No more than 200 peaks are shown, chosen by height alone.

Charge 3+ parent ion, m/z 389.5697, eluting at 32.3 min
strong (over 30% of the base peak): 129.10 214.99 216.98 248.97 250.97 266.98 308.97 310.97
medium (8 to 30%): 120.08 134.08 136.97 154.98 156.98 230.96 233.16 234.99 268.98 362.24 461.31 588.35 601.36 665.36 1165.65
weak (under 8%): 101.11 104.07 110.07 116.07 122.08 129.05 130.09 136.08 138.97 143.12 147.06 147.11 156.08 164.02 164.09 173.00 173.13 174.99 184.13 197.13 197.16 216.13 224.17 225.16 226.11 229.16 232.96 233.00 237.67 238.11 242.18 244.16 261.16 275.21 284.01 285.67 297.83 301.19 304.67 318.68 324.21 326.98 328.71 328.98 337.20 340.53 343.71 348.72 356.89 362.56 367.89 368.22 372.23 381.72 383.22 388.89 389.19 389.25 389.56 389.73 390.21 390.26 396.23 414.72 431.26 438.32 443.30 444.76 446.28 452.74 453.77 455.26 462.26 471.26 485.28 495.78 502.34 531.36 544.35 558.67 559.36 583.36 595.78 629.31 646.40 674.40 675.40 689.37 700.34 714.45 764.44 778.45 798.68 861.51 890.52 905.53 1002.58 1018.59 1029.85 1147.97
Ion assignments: 147.11 y1 | 275.21 y2 | 362.24 y3 | 461.31 y4 | 304.67 y5 2+ | 665.36 y6 | 778.45 y7 | 242.18 b2 | 502.34 b4 | 559.36 b5 | 129.10 y1-H2O | 130.09 y1-NH3 | 443.30 y4-H2O | 544.35 y5-CH4SO | 601.36 y6-CH4SO | 861.51 y8-CH4SO | 224.17 b2-H2O | 225.16 b2-NH3 | 372.23 b3-NH3 | 689.37 b6-NH3 | 1002.58 b9-H2O | 101.11 a1 | 531.36 a5 | 120.08 immonium F
Rank 1: KLFIGM(ox)VSKK
Estimated confidence: 90%
Modifications: oxidation on M6; Formula: C54H95N13O13S; Intensity explained: 17%; Backbone bonds with an ion: 8 of 9; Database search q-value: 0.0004; Source protein: CUGBP Elav-like family member 2 (CELF2, O95319); Position in protein: 133-142; Species: Homo sapiens

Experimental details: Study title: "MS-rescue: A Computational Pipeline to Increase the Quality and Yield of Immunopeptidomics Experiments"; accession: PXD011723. Sample from Homo sapiens. Digestion protocol: none (no protease). Acquisition instrument: Orbitrap Fusion Lumos.